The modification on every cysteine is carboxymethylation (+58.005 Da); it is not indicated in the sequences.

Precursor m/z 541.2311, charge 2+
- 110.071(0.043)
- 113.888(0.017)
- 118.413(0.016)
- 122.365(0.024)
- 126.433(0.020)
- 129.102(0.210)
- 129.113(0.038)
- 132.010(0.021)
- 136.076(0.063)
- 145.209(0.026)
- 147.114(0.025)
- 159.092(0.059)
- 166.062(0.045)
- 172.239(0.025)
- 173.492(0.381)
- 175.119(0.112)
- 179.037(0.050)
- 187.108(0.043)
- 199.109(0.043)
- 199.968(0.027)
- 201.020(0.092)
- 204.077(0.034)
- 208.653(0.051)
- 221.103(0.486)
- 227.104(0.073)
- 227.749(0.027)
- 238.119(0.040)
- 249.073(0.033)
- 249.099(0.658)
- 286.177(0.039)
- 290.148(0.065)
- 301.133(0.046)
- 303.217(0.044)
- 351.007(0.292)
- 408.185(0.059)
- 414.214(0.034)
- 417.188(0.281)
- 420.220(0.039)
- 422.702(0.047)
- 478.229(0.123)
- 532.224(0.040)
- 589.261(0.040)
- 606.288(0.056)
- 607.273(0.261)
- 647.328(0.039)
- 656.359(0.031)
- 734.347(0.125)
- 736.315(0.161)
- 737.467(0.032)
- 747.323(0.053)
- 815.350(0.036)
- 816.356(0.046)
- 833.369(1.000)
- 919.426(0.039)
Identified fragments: y1 = 175.119; y4 = 478.229; y5 = 607.273; y6 = 736.315; y7 = 833.369; y7^2 = 417.188; b2 = 249.099; y5-H2O = 589.261; y7-H2O^2 = 408.185; a2 = 221.103; precursor-H2O^2 = 532.224; internal-PE-CO = 199.109; internal-PE = 227.104; immonium H = 110.071; immonium R = 129.113
Best candidate: (-17.03)-QHPEESSER
Posterior probability: 99%
Mods: cyclisation to pyroglutamate on the N-terminus; Calculated monoisotopic mass: 1080.4472 Da; Error: +0.4 ppm; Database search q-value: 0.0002; Protein: Tight junction protein 1 (TJP1, Q07157); Organism: Homo sapiens; Observed mass: 1080.448 Da; Residues the ladder does not order: Q1-H2, S6-E8

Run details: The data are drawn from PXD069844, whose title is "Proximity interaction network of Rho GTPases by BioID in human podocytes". This one is from Homo sapiens. Experimental condition: material: immortalized podocytes, streptavidin pulldown; treatment: BioID bait Cdc42; genotype: wild type. Cleavage enzyme: trypsin. Measured on Orbitrap Fusion.